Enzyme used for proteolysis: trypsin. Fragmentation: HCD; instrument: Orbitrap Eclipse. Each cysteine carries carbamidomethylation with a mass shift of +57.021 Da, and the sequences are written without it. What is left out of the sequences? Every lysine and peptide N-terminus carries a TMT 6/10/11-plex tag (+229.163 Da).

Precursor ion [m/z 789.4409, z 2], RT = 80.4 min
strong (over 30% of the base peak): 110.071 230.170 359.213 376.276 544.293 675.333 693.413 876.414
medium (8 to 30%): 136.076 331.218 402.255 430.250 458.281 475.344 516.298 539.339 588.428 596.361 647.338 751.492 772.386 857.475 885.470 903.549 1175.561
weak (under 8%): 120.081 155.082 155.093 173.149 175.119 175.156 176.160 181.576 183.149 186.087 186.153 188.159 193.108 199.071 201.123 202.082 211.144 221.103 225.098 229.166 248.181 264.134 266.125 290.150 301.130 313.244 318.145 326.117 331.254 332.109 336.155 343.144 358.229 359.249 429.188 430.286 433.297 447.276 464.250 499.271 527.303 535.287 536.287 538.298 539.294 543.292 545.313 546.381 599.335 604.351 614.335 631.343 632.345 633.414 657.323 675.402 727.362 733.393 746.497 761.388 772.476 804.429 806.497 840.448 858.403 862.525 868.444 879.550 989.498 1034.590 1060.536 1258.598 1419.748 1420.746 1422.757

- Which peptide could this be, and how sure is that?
  1. EANMPLPGYK: 99%

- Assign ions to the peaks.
  Imm-Y 136.076 | int. PG 155.082 | int. PL-CO 183.149 | int. AN 186.087 | int. PL 211.144 | whole tag 230.170 | int. PGY 318.145 | a1+ 331.218 | int. NMP 343.144 | b1+ 359.213 | y1-NH3+ 359.249 | y1+ 376.276 | a2+ 402.255 | b2+ 430.250 | a3+ 516.298 | y2+ 539.339 | b3+ 544.293 | y3+ 596.361 | a4+ 647.338 | b4-H2O+ 657.323 | b4+ 675.333 | y4-H2O+ 675.402 | y4+ 693.413 | b5+ 772.386 | y5+ 806.497 | a6+ 857.475 | b6-NH3+ 868.444 | b6+ 885.470 | y6+ 903.549 | y7+ 1034.590

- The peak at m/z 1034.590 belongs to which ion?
  m/z 1034.590: y7+, the last 7 residues (MPLPGYK), charge 1+.

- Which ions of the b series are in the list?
  b1, b2, b3, b4, b5 and b6.

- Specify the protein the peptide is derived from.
  Plastin-3 (Pls3, Q99K51), residues 43 to 52.

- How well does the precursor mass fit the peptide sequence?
  Error in ppm: -1.0 (calculated m/z 789.4417).